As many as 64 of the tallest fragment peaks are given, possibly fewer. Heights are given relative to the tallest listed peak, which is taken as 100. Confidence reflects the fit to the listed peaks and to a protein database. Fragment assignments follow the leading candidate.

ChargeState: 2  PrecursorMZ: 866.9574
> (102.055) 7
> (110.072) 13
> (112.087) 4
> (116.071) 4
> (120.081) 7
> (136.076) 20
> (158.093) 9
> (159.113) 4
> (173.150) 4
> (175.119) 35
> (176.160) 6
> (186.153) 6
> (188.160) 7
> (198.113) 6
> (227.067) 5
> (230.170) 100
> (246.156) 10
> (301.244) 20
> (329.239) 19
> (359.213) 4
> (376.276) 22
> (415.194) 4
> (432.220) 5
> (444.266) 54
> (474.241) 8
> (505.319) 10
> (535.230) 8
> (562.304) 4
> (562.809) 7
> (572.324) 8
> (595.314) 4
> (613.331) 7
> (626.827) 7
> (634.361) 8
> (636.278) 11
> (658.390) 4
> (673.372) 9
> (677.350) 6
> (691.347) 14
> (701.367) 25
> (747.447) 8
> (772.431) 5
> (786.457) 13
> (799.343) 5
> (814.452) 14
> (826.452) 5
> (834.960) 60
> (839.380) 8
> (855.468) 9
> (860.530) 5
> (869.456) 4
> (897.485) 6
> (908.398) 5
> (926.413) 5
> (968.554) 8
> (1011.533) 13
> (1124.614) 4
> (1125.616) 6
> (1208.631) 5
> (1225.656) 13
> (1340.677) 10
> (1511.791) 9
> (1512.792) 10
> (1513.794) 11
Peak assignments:
y1 +R 175.119
y3 +QE 432.220
y5 +II 658.390
y6 +N 772.431
b1 +[+229.1629]-V 329.239
b2 +D 444.266
b3 +Q 572.324
b4 +E 701.367
b5 +I 814.452
y1-17 158.093
y3-17 415.194
y7-64 855.468
y8-64 968.554
y10-64 1225.656
y11-64 1340.677
b6-64 897.485
b7-64 1011.533
b8-64 1124.614
a1 301.244
a4 673.372
a5 786.457
precursor-64^2 834.960
imm. E 102.055
imm. R-17 112.087
whole tag 230.170
b8-64 iso1 1125.616
Suggested sequence: [+229.1629]-VDQEIM[+15.9949]NIIQER
How sure: confident
Modifications: a TMT 6/10/11-plex tag on the N-terminus and oxidation on M6
Error: -1.5 ppm
Matched intensity: 61%
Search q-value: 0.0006
From protein: NADH dehydrogenase [ubiquinone] 1 beta subcomplex subunit 10 (Ndufb10, Q9DCS9)
Precursor neutral mass: 1731.900 Da
Residues the ladder does not order: Q10-E11

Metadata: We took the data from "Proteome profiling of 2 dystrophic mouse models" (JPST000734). In terms of species, the sample is from Mus musculus. Sample details: strain: C57BL/6 background; material: tibialis anterior muscle; health: mixed: healthy and Duchenne muscular dystrophy models; multiplexed genotypes: wild type, mdx, mdx52 (3 mice each); fraction: IEF fraction 24. Digested with trypsin. Note that the data were acquired on Q Exactive with HCD fragmentation.